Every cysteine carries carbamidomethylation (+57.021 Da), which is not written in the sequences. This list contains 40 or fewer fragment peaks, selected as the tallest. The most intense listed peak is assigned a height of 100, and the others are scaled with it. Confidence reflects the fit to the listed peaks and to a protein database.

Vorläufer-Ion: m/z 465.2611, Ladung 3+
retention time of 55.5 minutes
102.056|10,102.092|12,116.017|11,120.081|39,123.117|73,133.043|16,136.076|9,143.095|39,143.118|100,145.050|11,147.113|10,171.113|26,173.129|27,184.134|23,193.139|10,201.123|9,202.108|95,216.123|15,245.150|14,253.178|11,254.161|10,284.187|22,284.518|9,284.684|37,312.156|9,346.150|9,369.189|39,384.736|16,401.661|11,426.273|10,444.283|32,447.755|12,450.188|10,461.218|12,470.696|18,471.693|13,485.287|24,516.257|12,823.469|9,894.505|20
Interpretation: GLESIAEIHPSIK
Chance of being right: 80%
Also possible: nothing close
What each peak is: E immonium at 102.056, a2 at 143.118, y1 at 147.113, b2 at 171.113, y4-H2O at 426.273, y4 at 444.283, y8++ at 447.755, y7 at 823.469, y8 at 894.505

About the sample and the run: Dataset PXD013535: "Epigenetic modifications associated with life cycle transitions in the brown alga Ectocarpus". Sampled organism(s): Ectocarpus siliculosus. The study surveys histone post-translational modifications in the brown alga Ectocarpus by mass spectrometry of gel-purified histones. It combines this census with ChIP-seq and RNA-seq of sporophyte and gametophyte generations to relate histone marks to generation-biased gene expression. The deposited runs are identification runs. Conditions of this sample: strain: Ec32; material: histones from isolated nuclei; extract: acid-extracted histones, SDS-PAGE gel band, protease digest. enzyme=trypsin. MS2 spectra: HCD, acquired on Q Exactive HF-X.